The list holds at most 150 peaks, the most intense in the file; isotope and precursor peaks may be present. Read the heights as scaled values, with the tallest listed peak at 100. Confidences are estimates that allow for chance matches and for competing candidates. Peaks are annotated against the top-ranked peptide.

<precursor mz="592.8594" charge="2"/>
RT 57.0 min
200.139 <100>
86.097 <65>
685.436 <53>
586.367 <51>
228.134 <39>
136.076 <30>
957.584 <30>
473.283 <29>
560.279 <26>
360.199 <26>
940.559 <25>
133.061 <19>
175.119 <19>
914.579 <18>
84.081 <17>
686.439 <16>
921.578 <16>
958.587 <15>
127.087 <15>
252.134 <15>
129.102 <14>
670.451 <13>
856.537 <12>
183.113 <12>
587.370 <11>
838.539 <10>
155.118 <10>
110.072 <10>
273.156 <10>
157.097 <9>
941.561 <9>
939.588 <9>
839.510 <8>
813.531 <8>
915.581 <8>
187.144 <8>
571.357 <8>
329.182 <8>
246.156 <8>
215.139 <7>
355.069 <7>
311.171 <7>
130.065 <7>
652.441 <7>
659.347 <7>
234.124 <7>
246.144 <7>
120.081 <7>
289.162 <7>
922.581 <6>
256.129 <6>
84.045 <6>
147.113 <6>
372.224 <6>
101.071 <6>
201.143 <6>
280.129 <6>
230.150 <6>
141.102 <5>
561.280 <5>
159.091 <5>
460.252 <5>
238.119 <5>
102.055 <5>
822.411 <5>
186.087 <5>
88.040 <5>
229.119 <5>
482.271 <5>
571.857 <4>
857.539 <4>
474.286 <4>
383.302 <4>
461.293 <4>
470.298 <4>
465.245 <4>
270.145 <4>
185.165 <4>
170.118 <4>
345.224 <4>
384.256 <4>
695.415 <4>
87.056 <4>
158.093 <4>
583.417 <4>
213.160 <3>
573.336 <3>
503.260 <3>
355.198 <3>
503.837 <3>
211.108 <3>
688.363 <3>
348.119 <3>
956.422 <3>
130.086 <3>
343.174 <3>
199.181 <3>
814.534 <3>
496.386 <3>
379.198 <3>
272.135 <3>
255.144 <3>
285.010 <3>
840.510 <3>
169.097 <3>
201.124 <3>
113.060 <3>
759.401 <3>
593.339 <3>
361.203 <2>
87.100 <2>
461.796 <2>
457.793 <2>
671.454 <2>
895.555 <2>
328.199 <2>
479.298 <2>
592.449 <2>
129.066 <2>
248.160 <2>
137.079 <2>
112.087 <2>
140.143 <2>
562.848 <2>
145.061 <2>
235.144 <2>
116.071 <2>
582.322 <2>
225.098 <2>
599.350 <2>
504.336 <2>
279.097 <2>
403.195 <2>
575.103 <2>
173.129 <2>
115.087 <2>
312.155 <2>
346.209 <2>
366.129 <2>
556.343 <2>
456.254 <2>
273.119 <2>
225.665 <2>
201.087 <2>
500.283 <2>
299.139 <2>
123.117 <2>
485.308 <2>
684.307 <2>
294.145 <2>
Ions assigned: 86.097 -> L/I immonium, 87.056 -> a(1), 87.100 -> L/I immonium isotope, 112.087 -> R-NH3 immonium, 158.093 -> y(1)-NH3, 175.119 -> y(1), 185.165 -> int. VL-CO, 186.087 -> int. AN, 187.144 -> int. IT-CO, 200.139 -> a(2), 201.143 -> a(2) isotope, 211.108 -> b(2)-NH3, 213.160 -> int. VL, 215.139 -> int. IT, 228.134 -> b(2), 255.144 -> int. TK[+43.0058]-H2O, 272.135 -> y(2)-NH3, 273.156 -> int. TK[+43.0058], 289.162 -> y(2), 311.171 -> b(3)-H2O, 312.155 -> b(3)-NH3, 329.182 -> b(3), 343.174 -> y(3)-NH3, 360.199 -> y(3), 361.203 -> y(3) isotope, 372.224 -> int. TK[+43.0058]V, 456.254 -> y(4)-NH3, 473.283 -> y(4), 474.286 -> y(4) isotope, 479.298 -> y(8)++, 482.271 -> b(4)-H2O, 485.308 -> int. ITK[+43.0058]V, 500.283 -> b(4), 571.357 -> a(5), 582.322 -> b(5)-NH3, 586.367 -> y(5), 587.370 -> y(5) isotope, 599.350 -> b(5), 685.436 -> y(6), 686.439 -> y(6) isotope, 695.415 -> b(6)-NH3, 839.510 -> y(7)-NH3, 840.510 -> y(7)-NH3 isotope, 856.537 -> y(7), 857.539 -> y(7) isotope, 940.559 -> y(8)-NH3, 941.561 -> y(8)-NH3 isotope, 957.584 -> y(8), 958.587 -> y(8) isotope
Putative IDs:
  NITK[+43.0058]VLIANR - very likely
PTMs: carbamylation on K4
Elemental formula: C51H93N17O15
Theoretical neutral mass: 1183.7037 Da
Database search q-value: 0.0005
Order taken from the database: N1-I2

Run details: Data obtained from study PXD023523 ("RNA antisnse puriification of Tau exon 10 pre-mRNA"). Derived from Homo sapiens. Experimental condition: strain: SH-SY5Y; material: cells; genotype: stably expressing Tau minigene; treatment: GAPDH mRNA probe pull-down (control); extract: RNA antisense purification after UV crosslinking. The digestion used trypsin. Instrument: Q Exactive HF, HCD.